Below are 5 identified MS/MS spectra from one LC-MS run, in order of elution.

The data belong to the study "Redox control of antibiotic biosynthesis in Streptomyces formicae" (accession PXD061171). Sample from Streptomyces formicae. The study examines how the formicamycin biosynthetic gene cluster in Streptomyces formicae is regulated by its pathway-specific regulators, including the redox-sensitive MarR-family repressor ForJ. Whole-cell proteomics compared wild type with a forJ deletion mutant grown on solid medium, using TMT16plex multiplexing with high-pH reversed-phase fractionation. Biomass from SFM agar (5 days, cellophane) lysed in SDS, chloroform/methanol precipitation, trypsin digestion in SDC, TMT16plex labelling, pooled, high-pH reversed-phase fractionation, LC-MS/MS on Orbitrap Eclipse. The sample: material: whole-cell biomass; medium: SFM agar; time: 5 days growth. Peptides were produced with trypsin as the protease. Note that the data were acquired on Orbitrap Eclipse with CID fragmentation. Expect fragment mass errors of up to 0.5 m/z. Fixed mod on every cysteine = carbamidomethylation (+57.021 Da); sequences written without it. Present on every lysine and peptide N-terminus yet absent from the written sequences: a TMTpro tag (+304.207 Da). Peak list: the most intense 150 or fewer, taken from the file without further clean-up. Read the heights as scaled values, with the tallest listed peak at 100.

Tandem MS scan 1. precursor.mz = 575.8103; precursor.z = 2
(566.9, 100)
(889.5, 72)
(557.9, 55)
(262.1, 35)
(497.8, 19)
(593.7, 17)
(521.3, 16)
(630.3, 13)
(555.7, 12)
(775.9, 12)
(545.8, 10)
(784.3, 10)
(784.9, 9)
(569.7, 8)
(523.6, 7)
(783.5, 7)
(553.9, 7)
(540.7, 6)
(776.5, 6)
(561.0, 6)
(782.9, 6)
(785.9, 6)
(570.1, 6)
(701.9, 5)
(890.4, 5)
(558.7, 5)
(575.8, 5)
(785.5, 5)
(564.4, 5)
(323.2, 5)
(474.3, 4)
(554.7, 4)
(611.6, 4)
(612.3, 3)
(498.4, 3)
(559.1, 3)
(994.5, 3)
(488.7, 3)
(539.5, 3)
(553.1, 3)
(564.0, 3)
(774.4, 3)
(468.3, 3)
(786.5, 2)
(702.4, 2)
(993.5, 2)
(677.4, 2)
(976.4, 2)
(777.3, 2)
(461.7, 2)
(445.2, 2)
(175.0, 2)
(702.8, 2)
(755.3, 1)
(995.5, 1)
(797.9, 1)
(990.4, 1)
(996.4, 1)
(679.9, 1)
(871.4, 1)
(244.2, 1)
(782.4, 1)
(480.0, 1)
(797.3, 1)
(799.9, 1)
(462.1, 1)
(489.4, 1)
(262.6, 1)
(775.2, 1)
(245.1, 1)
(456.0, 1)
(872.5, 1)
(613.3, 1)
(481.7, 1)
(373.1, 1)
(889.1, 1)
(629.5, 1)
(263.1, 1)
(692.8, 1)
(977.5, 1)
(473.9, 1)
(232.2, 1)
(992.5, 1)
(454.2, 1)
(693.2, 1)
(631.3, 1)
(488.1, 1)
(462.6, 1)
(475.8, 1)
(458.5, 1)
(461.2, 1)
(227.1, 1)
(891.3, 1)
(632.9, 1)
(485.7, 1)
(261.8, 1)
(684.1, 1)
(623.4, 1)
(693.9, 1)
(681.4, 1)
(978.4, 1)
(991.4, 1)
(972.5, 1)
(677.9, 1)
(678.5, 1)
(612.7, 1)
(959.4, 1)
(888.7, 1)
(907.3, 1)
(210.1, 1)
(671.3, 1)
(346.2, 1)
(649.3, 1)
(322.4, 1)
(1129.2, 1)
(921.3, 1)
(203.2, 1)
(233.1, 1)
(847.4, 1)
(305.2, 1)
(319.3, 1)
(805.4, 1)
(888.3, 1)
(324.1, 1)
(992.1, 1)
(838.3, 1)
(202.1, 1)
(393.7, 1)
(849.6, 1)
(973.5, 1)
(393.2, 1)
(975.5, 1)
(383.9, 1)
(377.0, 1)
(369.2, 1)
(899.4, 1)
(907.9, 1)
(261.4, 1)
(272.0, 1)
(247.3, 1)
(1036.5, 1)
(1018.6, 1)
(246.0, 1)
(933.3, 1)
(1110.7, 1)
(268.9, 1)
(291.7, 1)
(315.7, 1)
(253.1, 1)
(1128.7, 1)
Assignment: TDRPDSR
ID confidence: very likely
Not ruled out: none
Precursor error: -0.2 ppm | Share of listed intensity explained: 42% | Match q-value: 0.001 | Residues whose order the peaks leave open: T1-D2, S6-R7
Peak identities:
262.1 y2
474.3 y4
521.3 b2
566.9 p-H2O^2
612.3 y5-H2O
630.3 y5
631.3 y5 M+1
774.4 b4
775.2 b4 M+1
889.5 b5
890.4 b5 M+1

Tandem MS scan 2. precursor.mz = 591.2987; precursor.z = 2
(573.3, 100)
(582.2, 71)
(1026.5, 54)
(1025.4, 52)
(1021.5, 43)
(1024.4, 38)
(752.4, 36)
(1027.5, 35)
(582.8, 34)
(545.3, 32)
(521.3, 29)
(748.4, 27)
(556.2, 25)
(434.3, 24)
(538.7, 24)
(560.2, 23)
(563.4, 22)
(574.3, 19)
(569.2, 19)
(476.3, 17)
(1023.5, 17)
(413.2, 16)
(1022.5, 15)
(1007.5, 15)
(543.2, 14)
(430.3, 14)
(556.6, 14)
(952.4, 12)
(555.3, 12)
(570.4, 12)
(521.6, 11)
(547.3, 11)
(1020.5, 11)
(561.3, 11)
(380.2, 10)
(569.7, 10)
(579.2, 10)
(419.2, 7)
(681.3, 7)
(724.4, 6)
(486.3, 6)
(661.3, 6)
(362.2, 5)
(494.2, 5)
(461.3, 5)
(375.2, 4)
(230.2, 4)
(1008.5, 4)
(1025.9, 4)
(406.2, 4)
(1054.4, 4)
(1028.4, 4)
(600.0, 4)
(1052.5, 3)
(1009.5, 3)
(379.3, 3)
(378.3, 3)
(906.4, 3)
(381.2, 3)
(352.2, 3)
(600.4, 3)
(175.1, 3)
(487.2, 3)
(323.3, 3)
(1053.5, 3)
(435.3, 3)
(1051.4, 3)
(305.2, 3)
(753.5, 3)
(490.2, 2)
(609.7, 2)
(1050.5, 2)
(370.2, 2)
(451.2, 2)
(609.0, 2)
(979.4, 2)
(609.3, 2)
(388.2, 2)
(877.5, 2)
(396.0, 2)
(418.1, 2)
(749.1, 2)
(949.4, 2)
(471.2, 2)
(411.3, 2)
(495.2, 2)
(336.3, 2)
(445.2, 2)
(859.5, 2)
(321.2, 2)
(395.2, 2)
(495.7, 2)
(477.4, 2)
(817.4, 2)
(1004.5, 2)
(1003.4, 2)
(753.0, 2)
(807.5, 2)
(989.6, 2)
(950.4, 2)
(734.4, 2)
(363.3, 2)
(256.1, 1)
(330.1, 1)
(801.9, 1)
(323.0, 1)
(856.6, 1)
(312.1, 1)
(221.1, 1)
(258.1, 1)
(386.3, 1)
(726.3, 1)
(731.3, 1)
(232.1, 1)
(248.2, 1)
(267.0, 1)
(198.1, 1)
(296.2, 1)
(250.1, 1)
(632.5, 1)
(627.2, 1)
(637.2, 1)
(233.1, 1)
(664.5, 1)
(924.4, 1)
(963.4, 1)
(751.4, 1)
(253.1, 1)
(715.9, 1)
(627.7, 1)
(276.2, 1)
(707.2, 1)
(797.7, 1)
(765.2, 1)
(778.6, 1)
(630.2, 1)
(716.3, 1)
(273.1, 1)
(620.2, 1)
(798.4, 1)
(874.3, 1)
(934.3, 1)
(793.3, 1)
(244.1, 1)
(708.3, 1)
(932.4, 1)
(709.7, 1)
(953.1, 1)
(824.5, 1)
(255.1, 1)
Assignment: ESCAPGTR
ID confidence: near certain
Not ruled out: none
Precursor error: -0.2 ppm | Share of listed intensity explained: 23% | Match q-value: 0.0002 | Source protein: Sulfotransferase (KY5_0676, A0A291Q2K0) | Organism: Streptomyces formicae | Residues whose order the peaks leave open: P5-G6
Peak identities:
175.1 y1
406.2 a1
413.2 y4-NH3
430.3 y4
434.3 b1
435.3 b1 M+1
521.3 b2
582.2 p-H2O^2
661.3 y6
681.3 b3
724.4 a4
748.4 y7
752.4 b4
906.4 b6
1007.5 b7
1008.5 b7 M+1

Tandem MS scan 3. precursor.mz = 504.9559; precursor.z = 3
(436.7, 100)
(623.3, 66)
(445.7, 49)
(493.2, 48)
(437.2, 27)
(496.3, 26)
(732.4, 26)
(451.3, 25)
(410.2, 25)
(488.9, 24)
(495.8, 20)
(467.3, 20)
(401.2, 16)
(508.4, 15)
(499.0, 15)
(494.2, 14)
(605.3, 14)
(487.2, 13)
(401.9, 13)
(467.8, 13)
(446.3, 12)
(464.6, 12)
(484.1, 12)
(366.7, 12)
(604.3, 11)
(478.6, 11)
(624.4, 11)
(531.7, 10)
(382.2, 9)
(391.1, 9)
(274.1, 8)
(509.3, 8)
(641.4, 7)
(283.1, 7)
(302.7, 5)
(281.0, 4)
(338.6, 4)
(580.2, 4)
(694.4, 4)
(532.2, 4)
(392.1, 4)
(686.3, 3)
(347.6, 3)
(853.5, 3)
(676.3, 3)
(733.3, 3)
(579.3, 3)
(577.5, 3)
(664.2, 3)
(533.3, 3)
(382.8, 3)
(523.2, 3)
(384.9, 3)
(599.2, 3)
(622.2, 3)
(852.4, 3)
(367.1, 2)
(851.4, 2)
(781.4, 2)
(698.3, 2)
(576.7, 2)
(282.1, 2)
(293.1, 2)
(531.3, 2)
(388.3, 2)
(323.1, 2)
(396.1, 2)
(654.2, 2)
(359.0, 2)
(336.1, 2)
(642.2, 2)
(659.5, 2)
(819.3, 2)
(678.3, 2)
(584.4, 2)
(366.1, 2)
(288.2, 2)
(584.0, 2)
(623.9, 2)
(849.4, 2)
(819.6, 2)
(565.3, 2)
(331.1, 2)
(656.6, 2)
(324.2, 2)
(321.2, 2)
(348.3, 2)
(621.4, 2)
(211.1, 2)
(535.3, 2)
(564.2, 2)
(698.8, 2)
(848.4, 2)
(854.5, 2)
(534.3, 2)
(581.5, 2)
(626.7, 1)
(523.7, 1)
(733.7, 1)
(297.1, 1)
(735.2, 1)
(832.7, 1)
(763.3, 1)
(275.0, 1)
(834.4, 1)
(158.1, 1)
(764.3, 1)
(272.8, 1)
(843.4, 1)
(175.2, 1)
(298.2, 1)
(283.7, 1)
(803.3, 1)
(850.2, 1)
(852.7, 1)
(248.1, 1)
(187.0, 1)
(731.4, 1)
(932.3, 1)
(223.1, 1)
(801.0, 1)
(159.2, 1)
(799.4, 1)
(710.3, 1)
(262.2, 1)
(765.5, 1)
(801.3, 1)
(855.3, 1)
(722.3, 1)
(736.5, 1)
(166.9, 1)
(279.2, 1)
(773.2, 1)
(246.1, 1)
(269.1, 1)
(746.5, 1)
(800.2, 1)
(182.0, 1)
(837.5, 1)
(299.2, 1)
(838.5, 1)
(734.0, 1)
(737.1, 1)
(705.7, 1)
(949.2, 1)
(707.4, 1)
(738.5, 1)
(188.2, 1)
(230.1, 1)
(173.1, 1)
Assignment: DIAQSADGK
ID confidence: near certain
Not ruled out: none
Precursor error: +1.2 ppm | Share of listed intensity explained: 43% | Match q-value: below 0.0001 | Source protein: Ig-like domain repeat protein (KY5_5117, A0A291QFC0) | Organism: Streptomyces formicae | Residues whose order the peaks leave open: D1-A3
Peak identities:
347.6 y4^2
366.7 b4^2
391.1 y5^2
410.2 b5^2
436.7 b6-H2O^2
445.7 b6^2
451.3 y1
499.0 p-H2O^3
508.4 y2
531.7 b8^2
604.3 b3
605.3 y3-H2O
623.3 y3
694.4 y4
732.4 b4
733.3 b4 M+1
781.4 y5

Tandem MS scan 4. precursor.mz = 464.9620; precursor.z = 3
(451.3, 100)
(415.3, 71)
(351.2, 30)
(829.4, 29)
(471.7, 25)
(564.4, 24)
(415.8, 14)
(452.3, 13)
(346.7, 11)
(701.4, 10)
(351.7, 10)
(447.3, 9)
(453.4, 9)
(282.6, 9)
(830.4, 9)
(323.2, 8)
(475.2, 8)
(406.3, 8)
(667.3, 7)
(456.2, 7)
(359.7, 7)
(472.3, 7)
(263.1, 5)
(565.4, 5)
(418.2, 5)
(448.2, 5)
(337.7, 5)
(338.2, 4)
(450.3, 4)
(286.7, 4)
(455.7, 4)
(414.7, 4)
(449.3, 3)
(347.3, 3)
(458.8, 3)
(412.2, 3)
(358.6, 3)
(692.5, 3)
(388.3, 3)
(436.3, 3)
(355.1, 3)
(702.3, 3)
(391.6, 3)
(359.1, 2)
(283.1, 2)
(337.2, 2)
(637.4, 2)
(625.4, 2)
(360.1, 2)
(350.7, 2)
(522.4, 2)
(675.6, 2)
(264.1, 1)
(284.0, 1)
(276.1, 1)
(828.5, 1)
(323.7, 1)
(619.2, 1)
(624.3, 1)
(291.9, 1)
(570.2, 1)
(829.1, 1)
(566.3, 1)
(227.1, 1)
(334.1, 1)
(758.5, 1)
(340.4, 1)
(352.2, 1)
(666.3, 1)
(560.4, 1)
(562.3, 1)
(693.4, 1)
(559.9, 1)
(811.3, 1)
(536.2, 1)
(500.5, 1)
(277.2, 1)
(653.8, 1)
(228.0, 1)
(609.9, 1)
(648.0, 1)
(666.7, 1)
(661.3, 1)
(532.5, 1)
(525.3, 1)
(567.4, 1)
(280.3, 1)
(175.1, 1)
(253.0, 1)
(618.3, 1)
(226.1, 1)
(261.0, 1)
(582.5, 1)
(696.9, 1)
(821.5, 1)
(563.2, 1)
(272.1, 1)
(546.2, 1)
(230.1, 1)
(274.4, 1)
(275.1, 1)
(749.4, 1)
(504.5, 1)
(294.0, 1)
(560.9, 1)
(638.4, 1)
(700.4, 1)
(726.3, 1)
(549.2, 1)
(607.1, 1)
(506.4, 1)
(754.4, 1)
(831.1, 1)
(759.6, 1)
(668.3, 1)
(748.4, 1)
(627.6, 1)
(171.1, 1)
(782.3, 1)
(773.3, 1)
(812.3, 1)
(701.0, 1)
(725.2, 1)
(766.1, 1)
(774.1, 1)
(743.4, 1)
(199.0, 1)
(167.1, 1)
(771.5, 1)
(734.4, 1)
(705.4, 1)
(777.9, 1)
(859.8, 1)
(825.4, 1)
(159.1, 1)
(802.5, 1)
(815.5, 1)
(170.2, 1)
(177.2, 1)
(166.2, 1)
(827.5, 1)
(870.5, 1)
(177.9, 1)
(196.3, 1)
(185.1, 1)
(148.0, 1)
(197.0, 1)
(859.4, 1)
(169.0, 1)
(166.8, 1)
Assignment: LGPEQIK
ID confidence: near certain
Not ruled out: none
Precursor error: +0.6 ppm | Share of listed intensity explained: 63% | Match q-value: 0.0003 | Source protein: Penicillin amidase (KY5_3385c, A0A291QA90) | Organism: Streptomyces formicae | Residues whose order the peaks leave open: P3-E4
Peak identities:
282.6 y2^2
346.7 y3^2
351.2 b4^2
415.3 b5^2
418.2 b1
447.3 a2
451.3 y1
452.3 y1 M+1
471.7 b6^2
475.2 b2
564.4 y2
565.4 y2 M+1
692.5 y3
693.4 y3 M+1
701.4 b4
702.3 b4 M+1
829.4 b5
830.4 b5 M+1

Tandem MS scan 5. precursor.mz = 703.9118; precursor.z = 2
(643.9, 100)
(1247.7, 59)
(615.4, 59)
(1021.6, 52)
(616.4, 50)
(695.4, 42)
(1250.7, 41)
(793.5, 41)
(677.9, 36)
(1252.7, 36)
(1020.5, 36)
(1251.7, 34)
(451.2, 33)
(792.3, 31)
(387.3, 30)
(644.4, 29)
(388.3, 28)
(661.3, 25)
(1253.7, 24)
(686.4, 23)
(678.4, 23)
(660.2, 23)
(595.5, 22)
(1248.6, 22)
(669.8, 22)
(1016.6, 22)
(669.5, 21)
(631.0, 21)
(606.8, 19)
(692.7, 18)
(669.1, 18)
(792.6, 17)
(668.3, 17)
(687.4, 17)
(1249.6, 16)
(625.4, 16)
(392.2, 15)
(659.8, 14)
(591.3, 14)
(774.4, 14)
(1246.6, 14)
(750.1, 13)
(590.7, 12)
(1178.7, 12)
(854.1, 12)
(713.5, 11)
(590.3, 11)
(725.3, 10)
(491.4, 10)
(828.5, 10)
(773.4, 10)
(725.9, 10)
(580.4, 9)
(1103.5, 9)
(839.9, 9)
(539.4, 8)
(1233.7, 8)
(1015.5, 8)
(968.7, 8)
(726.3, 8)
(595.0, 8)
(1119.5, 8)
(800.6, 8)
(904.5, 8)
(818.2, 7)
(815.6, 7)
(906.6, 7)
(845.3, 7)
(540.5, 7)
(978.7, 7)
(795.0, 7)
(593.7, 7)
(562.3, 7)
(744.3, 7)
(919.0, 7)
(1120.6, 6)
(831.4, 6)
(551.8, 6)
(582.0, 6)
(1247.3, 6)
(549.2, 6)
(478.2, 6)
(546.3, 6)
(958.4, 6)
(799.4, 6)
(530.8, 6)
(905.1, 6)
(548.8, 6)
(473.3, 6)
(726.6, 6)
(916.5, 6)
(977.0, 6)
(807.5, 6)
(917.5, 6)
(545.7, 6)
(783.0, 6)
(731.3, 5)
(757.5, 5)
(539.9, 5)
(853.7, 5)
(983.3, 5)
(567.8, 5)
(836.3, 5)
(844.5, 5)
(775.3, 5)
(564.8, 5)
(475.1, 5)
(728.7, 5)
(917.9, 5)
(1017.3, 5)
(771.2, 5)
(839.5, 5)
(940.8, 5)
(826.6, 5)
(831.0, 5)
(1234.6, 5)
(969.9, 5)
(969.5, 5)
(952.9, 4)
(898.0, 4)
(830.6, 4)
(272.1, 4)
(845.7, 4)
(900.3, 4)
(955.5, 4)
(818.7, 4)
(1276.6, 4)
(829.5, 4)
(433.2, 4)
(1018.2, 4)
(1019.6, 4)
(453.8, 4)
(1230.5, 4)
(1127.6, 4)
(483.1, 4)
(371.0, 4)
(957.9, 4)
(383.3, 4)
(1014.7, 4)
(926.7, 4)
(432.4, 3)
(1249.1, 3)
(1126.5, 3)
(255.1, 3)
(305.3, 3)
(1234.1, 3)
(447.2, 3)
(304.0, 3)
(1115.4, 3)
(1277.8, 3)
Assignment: SVVSDLDVLR
ID confidence: near certain
Not ruled out: none
Precursor error: -0.8 ppm | Share of listed intensity explained: 16% | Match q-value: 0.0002 | Source protein: Bacterial transcriptional activator domain-containing protein (KY5_4695, A0A291QE28) | Organism: Streptomyces formicae | Residues whose order the peaks leave open: S4-D5, L6-D7, L9-R10
Peak identities:
387.3 y3
392.2 b1
473.3 b2-H2O
491.4 b2
590.3 b3
615.4 y5
695.4 p-H2O^2
774.4 b5-H2O
775.3 b5-H2O M+1
792.3 b5
799.4 y7-H2O
916.5 y8
1015.5 y9
1020.5 b7
1119.5 b8
1120.6 b8 M+1